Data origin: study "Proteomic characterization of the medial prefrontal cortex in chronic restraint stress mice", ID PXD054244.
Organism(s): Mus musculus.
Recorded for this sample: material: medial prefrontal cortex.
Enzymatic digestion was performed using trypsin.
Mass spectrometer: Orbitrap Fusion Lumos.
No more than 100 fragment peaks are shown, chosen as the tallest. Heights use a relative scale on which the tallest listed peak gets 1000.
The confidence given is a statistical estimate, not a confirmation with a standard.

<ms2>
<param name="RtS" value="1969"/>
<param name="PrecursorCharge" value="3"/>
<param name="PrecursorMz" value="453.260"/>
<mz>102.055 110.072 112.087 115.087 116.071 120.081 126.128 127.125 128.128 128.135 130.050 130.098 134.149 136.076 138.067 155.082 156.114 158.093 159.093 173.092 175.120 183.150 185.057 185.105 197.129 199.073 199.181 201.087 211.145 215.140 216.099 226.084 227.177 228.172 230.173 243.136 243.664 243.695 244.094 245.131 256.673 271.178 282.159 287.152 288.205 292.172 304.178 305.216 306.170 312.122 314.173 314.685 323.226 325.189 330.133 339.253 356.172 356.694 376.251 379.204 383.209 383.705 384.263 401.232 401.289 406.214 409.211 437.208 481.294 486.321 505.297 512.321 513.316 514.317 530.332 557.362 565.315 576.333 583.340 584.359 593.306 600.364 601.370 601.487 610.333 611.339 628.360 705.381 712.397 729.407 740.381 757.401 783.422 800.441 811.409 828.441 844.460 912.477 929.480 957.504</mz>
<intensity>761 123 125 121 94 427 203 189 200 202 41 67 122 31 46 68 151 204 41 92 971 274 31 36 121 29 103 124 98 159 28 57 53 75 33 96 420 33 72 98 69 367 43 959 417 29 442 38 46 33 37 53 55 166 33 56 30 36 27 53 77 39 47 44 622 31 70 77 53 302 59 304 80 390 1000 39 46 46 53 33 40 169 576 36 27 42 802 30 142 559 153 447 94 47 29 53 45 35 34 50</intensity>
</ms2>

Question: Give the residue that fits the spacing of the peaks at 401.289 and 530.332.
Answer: It works out to 129.043, which fits glutamate (E) (residue mass 129.043).

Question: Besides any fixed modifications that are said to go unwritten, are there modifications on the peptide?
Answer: No, none.

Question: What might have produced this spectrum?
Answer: FRPLNEAEILR
Confidence: probable
Competing matches: none found

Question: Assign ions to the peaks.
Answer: 102.055 immonium E | 112.087 immonium R-NH3 | 120.081 immonium F | 158.093 y1-NH3 | 173.092 internal EA-CO | 175.120 y1 | 183.150 internal PL-CO | 199.181 internal IL-CO | 201.087 internal EA | 211.145 internal PL | 215.140 internal EI-CO | 216.099 internal NE-CO | 226.084 internal NE-H2O | 227.177 internal IL | 243.136 internal EI | 244.094 internal NE | 271.178 y2-NH3 | 287.152 b2-NH3 | 288.205 y2 | 304.178 b2 | 306.170 b5-NH3++ | 312.122 internal EAE-H2O | 314.173 internal AEI | 314.685 b5++ | 325.189 internal PLN | 330.133 internal EAE | 379.204 b6++ | 384.263 y3-NH3 | 401.232 b3 | 401.289 y3 | 406.214 b7-NH3++ | 481.294 internal RPLN | 486.321 a4 | 512.321 y4-H2O | 514.317 b4 | 530.332 y4 | 600.364 a5 | 601.370 y5 | 611.339 b5-NH3 | 628.360 b5 | 712.397 y6-H2O | 729.407 a6 | 740.381 b6-NH3 | 757.401 b6 | 800.441 a7 | 811.409 b7-NH3 | 828.441 b7 | 844.460 y7

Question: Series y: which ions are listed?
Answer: y1, y2, y3, y4, y5 and y7.